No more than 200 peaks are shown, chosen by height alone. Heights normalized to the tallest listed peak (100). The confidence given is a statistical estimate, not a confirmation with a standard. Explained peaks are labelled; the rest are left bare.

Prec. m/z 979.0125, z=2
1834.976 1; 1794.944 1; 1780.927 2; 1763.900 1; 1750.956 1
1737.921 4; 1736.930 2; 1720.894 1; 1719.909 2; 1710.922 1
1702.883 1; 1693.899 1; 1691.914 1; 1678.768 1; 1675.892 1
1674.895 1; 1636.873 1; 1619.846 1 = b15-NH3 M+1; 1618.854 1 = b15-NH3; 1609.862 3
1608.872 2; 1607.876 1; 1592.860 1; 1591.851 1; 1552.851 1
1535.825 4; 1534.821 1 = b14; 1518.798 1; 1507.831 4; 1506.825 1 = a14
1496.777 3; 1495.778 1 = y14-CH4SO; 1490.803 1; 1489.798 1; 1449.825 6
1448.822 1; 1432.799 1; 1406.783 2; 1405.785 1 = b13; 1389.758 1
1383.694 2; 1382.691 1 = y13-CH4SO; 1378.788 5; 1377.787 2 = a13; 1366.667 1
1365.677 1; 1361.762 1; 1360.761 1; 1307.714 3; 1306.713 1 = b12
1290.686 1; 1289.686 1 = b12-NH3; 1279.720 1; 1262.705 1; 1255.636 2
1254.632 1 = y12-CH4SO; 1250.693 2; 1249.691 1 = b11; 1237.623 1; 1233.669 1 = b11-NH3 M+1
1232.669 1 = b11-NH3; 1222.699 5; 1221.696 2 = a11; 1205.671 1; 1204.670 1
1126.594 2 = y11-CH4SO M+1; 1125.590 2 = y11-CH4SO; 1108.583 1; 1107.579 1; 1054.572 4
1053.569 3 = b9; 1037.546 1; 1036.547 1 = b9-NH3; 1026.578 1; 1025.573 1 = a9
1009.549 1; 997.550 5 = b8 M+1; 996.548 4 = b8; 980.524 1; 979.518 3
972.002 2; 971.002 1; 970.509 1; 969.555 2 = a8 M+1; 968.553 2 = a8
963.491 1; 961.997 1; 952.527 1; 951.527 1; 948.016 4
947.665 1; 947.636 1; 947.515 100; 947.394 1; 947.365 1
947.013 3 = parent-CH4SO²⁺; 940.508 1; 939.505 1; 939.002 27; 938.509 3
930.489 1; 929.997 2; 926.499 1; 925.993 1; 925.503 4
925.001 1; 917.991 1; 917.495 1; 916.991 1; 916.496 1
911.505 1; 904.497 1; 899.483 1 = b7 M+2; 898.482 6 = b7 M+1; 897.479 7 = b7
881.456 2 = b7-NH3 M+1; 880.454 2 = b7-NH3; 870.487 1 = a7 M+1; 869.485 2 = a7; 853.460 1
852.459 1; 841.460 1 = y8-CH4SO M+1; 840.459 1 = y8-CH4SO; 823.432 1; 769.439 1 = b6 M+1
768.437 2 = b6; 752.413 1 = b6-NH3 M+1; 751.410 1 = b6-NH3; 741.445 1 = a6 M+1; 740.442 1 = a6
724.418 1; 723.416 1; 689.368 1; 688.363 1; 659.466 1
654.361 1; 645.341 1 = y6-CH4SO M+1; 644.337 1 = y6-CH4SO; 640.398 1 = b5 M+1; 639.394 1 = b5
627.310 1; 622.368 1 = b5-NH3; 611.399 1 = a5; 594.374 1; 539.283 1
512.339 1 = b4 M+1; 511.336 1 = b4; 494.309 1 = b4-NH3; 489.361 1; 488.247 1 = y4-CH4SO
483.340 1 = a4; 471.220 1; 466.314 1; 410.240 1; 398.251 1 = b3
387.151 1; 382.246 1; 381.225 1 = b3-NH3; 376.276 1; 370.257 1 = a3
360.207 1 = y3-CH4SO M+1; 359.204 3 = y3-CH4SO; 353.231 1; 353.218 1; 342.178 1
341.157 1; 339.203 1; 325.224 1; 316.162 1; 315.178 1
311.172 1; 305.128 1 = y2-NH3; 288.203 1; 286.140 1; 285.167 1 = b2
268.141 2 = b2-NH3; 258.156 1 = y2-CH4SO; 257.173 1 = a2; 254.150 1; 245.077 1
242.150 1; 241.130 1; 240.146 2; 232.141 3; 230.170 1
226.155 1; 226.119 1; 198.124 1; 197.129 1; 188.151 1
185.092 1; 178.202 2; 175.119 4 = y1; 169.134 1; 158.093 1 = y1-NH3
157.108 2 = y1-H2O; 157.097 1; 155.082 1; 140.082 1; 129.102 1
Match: RQLLQEEVGPVGVETM(ox)R
Confidence: probable
Not ruled out: none
Elemental formula: C82H141N25O28S | Intensity explained: 25% | Bonds covered: 13 of 16 | From protein: Probable D-lactate dehydrogenase, mitochondrial (Ldhd, Q7TNG8) | Location: 450-466 | Organism: Mus musculus

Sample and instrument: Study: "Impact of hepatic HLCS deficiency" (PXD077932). The sample is from Mus musculus. Recorded for this sample: run type: fraction series; material: liver; genotype: Hlcs floxed; time: 24 h fasted; tmt mix: eGFP-injected control and iCre-injected Hlcs liver knockout; fraction: 15. The protease here was trypsin. Fragmentation: HCD; instrument: Orbitrap Fusion Lumos.